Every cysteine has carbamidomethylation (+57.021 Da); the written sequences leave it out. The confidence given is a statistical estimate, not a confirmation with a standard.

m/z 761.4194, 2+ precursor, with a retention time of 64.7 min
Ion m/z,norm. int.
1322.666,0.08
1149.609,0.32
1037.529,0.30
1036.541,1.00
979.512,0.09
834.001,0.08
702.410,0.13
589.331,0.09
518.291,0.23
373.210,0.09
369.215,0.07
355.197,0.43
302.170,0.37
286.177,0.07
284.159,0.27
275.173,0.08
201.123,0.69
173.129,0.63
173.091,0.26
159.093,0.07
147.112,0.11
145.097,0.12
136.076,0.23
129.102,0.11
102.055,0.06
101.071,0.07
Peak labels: y1 = 147.112; y3 = 275.173; y6 = 518.291; y7 = 589.331; y8 = 702.410; y11 = 979.512; y12 = 1036.541; y13 = 1149.609; b2 = 201.123; b3 = 302.170; b4 = 373.210; y1-H2O = 129.102; b3-H2O = 284.159; b4-H2O = 355.197; a2 = 173.129; TA-CO internal = 145.097; TA internal = 173.091; TAL internal = 286.177; Y immonium = 136.076
Proposed sequence: TVTALGGGYLASGVGAK
Est. probability: 99%
Modified residues: none; Formula: C67H112N18O22; Calculated mass: 1520.8199 Da; Precursor error: +2.9 ppm; Matched intensity: 88%; Measured neutral mass: 1520.824 Da; Order not shown by the fragments: T1-V2, G7-Y9, S12-V14, G15-A16

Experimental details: Experimental condition: organism: Mycobacterium smegmatis; material: cell lysate immunoprecipitate; treatment: anti-FLAG pull-down; time: 12 h growth. Digest: trypsin. Setup: orbitrap, HCD.